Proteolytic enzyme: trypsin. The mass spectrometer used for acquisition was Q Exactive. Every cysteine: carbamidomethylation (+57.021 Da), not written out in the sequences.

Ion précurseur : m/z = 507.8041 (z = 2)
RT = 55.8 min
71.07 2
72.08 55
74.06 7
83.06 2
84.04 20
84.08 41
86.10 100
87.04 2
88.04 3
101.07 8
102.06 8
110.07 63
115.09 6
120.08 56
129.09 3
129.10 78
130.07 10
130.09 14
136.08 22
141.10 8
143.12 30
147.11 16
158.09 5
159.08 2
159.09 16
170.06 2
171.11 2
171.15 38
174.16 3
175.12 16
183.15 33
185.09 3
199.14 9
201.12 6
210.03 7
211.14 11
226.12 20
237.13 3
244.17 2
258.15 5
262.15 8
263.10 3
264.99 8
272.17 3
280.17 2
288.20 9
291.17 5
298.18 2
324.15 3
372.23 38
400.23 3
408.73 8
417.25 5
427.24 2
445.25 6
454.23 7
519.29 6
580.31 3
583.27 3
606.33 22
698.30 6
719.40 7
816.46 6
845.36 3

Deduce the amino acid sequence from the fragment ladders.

Precursor m/z 507.8041, charge 2+, neutral mass 1013.594 Da.

y series, read from the C-terminus, beginning at water plus a proton (19.018):
y1 147.11: +128.09 = K
y3 372.23: +225.12 = possibly P + Q (order not shown)
y4 519.29: +147.06 = F
y5 606.33: +87.04 = S
y6 719.40: +113.07 = L/I
y7 816.46: +97.06 = P
Subtracting the last y ion from MH+: 198.14 = a gap consistent with V + V

Reading, N- to C-terminus: <198.14>PLSF<225.12>K (unresolved stretches are given as masses). Mass does not tell L from I, so L stands for either.

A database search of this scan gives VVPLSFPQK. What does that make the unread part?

198.14: VV, 198.137 by calculation
225.12: PQ, 225.111 by calculation
Whole peptide: calculated 1013.591 Da, measured 1013.594.

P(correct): 0.99
Assignments:
72.08: imm. V
84.04: imm. Q-NH3
84.08: imm. K-NH3
86.10: imm. L/I
101.07: imm. Q
120.08: imm. F
129.10: y1-H2O
130.09: y1-NH3
147.11: y1
171.15: a2
183.15: int. PL-CO
199.14: b2
201.12: int. LS
211.14: int. PL
226.12: int. PQ
258.15: y2-NH3
280.17: int. PLS-H2O
298.18: int. PLS
372.23: y3
400.23: y7-NH3 2+
408.73: y7 2+
445.25: int. PLSF
519.29: y4
606.33: y5
719.40: y6
816.46: y7